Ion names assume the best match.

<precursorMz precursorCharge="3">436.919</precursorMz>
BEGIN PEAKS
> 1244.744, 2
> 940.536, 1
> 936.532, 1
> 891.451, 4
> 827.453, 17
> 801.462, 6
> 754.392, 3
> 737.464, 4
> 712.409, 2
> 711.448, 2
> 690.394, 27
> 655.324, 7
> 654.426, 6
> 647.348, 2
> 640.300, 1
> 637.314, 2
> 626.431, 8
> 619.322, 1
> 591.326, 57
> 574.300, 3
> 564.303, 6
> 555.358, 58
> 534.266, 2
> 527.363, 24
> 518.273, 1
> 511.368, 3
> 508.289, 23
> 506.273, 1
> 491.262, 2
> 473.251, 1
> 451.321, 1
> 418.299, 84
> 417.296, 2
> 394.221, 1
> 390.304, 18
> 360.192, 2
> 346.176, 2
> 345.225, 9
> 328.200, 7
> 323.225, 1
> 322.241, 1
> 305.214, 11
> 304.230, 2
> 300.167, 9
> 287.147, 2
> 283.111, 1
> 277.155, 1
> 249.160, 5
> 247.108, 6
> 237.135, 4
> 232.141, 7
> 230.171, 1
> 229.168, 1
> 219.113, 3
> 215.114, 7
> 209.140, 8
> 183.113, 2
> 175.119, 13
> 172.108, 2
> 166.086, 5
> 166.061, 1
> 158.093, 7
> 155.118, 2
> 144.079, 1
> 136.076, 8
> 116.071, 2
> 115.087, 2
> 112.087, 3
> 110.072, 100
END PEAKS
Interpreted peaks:
175.119 → y1
232.141 → y2
345.225 → y3
508.289 → y4
655.324 → y5
219.113 → y5³⁺
754.392 → y6
891.451 → y7
418.299 → b1
555.358 → b2
654.426 → b3
801.462 → b4
158.093 → y1-NH3
215.114 → y2-NH3
328.200 → y3-NH3
491.262 → y4-NH3
591.326 → y5-CH4SO
690.394 → y6-CH4SO
827.453 → y7-CH4SO
737.464 → b4-CH4SO
390.304 → a1
527.363 → a2
626.431 → a3
209.140 → internal-HV-CO
237.135 → internal-HV
249.160 → internal-YI-CO
277.155 → internal-YI
110.072 → imm(H)
112.087 → imm(R-NH3)
136.076 → imm(Y)
305.214 → whole tag
ID: (+304.21)-LHVM(+15.99)YIGR, probability 99%
Mods: a TMTpro tag on the N-terminus and oxidation on M4; Chemical formula: C53[13C]7H98N14[15N]2O14S; Monoisotopic mass: 1307.7345 Da; Intensity explained: 87%; Backbone bonds with an ion: 7 of 7; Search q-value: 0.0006

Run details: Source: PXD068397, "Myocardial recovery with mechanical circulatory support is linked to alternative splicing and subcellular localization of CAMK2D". Taxonomy: Homo sapiens. The enzyme used for digestion was trypsin. MS used: Q Exactive HF-X. The peak lists were processed by MaxQuant, which moves fragments of known charge to their 1+ m/z.